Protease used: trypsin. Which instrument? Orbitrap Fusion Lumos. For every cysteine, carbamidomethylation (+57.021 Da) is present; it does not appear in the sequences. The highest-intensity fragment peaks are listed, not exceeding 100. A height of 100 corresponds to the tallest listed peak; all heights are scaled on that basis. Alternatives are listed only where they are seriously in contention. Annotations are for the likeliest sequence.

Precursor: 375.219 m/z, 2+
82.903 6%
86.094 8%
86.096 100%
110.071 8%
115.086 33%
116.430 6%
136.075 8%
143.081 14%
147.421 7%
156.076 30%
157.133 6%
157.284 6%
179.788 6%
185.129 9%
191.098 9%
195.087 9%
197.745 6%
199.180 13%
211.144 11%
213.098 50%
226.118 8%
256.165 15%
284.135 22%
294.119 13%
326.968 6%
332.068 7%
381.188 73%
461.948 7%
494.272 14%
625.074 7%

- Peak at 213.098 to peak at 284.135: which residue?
  Observed 71.037, residue mass 71.037, matched to alanine (A).

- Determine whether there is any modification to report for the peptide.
  No, there is none to report.

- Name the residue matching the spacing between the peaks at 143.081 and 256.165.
  The gap equals 113.084 and corresponds to leucine or isoleucine (L/I), which has a residue mass of 113.084.

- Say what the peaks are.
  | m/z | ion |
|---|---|
| 156.076 | y1+ |
| 213.098 | y2+ |
| 284.135 | y3+ |
| 381.188 | y4+ |
| 191.098 | y4++ |
| 494.272 | y5+ |
| 143.081 | b2+ |
| 256.165 | b3+ |
| 195.087 | y2-H2O+ |
| 115.086 | a2+ |
| 157.133 | internal AI-CO |
| 185.129 | internal AI |
| 211.144 | internal LP |
| 226.118 | internal PAG |
| 86.096 | Imm-L/I |
| 110.071 | Imm-H |

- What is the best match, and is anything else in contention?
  {"AAILPAGH": 0.99}

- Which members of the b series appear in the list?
  b2 and b3.

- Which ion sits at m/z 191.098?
  Peak at m/z 191.098, assigned y4++: the last 4 residues (PAGH), charge 2+.

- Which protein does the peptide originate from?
  Alkaline phosphatase family protein (CTI16_11080, A0AAJ3V8Y9), residues 157 to 164; it is shared, with other genes numbering 13.

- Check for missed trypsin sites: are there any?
  Zero.